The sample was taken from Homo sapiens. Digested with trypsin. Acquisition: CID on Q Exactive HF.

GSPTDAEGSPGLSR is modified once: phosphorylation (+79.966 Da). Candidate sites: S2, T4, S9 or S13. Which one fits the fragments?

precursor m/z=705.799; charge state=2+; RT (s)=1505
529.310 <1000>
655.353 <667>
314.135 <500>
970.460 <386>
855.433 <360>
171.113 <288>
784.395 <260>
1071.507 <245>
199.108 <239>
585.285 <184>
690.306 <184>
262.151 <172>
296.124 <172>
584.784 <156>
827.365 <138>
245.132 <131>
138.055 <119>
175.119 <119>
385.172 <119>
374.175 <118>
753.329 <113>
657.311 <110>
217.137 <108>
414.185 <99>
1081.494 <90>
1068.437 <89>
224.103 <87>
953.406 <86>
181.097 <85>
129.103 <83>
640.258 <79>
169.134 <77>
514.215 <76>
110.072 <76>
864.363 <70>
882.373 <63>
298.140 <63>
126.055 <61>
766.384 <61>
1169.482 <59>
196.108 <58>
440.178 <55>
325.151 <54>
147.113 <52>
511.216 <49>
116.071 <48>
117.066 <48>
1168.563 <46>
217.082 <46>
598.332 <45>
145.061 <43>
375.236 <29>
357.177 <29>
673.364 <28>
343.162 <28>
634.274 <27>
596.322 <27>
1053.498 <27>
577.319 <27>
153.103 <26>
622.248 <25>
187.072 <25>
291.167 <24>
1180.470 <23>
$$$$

The fragment evidence, y2 at 262.151, y3 at 375.236 and y5 at 529.310, agrees with S9 but not with S13. S9 accounts for y7 at 753.329, y9 at 953.406 and y10 at 1068.437, which T4 cannot do. The signal assigned to y7 at 753.329, y9 at 953.406 and y10 at 1068.437 is compatible with S9 and not with S2. S9 carries the modification: GSPTDAEGS(+79.97)PGLSR.

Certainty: confident, 99%
Peaks accounted for:
  117.07 a2
  145.06 b2
  171.11 internal GL
  175.12 y1
  181.10 internal PT-18
  187.07 internal DA
  199.11 internal PT
  217.08 internal TD
  224.10 b3-18
  262.15 y2
  296.12 internal PTD-18
  314.14 internal PTD
  325.15 b4-18
  343.16 b4
  375.24 y3
  385.17 internal PTDA
  440.18 b5-18
  511.22 b6-18
  514.22 internal PTDAE
  529.31 y5
  584.78 y12-98^2
  585.29 y12-98^2 13C
  598.33 y6-98
  640.26 b7-18
  655.35 y7-98
  753.33 y7
  784.40 y8-98
  855.43 y9-98
  864.36 y8-18
  882.37 y8
  953.41 y9
  970.46 y10-98
  1068.44 y10
  1071.51 y11-98
  1168.56 y12-98
  1169.48 y11